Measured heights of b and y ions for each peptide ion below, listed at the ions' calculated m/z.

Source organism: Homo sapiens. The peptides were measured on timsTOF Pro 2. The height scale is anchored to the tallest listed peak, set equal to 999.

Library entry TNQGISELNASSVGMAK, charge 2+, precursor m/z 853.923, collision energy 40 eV
<peaks>
406.212: 999 (y4)
514.262: 815 (b5)
344.156: 707 (b3)
864.424: 675 (y9)
401.178: 620 (b4)
679.344: 595 (y7)
977.508: 592 (y10)
216.098: 588 (b2)
592.312: 519 (y6)
843.421: 444 (b8)
1363.689: 422 (y14)
1193.583: 393 (y12)
1106.551: 390 (y11)
730.337: 375 (b7)
349.190: 368 (y3)
505.280: 364 (y5)
750.381: 317 (y8)
1491.747: 173 (y15)
1028.501: 79 (b10)
</peaks>

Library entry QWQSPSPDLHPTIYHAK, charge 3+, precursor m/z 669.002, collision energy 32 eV
<peaks>
315.145: 999 (b2)
781.902: 889 (y14²⁺)
938.971: 845 (y16²⁺)
646.343: 792 (y11²⁺)
845.931: 753 (y15²⁺)
483.761: 709 (y8²⁺)
829.457: 686 (y7)
415.232: 664 (y7²⁺)
738.386: 634 (y13²⁺)
588.775: 629 (b10²⁺)
443.204: 585 (b3)
540.303: 537 (y9²⁺)
518.272: 519 (y4)
732.404: 471 (y6)
966.516: 304 (y8)
1039.484: 286 (b9)
689.859: 229 (y12²⁺)
530.236: 220 (b4)
</peaks>

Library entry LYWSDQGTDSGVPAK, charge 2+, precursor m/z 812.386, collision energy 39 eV
<peaks>
951.421: 999 (b8)
665.293: 960 (b5)
1074.506: 927 (y11)
1161.538: 860 (y12)
471.293: 849 (y5)
550.266: 816 (b4)
831.421: 744 (y9)
673.352: 672 (y7)
277.155: 655 (b2)
463.234: 655 (b3)
315.203: 638 (y3)
774.399: 577 (y8)
558.325: 455 (y6)
959.479: 400 (y10)
1309.570: 377 (b12)
1210.501: 278 (b11)
</peaks>

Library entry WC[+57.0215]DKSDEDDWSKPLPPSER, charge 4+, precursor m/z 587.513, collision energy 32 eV
<peaks>
488.246: 999 (y4)
795.436: 966 (y7)
585.299: 868 (y5)
398.222: 665 (y7²⁺)
462.269: 472 (y8²⁺)
576.201: 467 (b9²⁺)
835.886: 458 (y14²⁺)
293.153: 451 (y5²⁺)
778.373: 379 (y13²⁺)
713.852: 360 (y12²⁺)
677.271: 355 (b5)
881.872: 305 (b14²⁺)
590.239: 298 (b4)
879.402: 298 (y15²⁺)
825.330: 296 (b13²⁺)
656.338: 272 (y11²⁺)
923.531: 248 (y8)
1337.474: 184 (b10)
1010.563: 119 (y9)
391.194: 107 (y3)
698.383: 95 (y6)
792.298: 57 (b6)
462.144: 24 (b3)
</peaks>

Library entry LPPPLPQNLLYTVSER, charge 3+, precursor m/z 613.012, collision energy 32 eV
<peaks>
754.373: 999 (y6)
813.946: 992 (y14²⁺)
591.310: 909 (y5)
970.572: 829 (b9)
867.457: 663 (y7)
391.194: 565 (y3)
490.262: 558 (y4)
518.334: 554 (b5)
857.488: 520 (b8)
1246.719: 501 (b11)
980.541: 456 (y8)
405.250: 422 (b4)
1083.656: 400 (b10)
743.445: 264 (b7)
615.386: 256 (b6)
</peaks>